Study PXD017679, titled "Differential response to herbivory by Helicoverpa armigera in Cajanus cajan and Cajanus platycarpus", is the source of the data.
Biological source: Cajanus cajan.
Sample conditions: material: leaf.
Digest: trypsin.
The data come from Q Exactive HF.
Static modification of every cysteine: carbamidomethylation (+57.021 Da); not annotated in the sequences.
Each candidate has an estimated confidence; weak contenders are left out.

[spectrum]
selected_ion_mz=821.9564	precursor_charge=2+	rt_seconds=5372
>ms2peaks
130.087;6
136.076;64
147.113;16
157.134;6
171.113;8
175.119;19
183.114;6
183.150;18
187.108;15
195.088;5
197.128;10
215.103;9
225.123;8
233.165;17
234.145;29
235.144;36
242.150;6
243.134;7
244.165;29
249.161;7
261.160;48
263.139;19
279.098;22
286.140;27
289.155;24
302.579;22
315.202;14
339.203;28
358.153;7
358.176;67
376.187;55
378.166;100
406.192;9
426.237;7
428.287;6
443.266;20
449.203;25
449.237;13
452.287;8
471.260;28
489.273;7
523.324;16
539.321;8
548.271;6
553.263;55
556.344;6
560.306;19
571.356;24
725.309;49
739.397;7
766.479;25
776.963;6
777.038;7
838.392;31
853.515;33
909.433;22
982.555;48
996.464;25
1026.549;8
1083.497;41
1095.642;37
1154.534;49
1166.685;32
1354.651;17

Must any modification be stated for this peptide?
No, none.

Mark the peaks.
147.113	y1
244.165	y2
315.202	y3
428.287	y4
556.344	y5
766.479	y7
853.515	y8
982.555	y9
1095.642	y10
1166.685	y11
263.139	b2
378.166	b3
548.271	b5
130.087	y1-NH3
539.321	y5-NH3
235.144	a2
286.140	internal DVA
339.203	internal PLQ
426.237	internal SPLQ
449.203	internal YDVA
452.287	internal PLQL
523.324	internal PLQLA
136.076	immonium Y

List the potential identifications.
VYDVAIESPLQLAPK
Confidence: 0.99

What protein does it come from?
Threonine dehydratase (KK1_006362, A0A151U378), residues 113 to 127.

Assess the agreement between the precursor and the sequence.
Against the calculated m/z of 821.9562, the error is +0.3 ppm.

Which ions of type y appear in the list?
y1, y2, y3, y4, y5, y7, y8, y9, y10 and y11.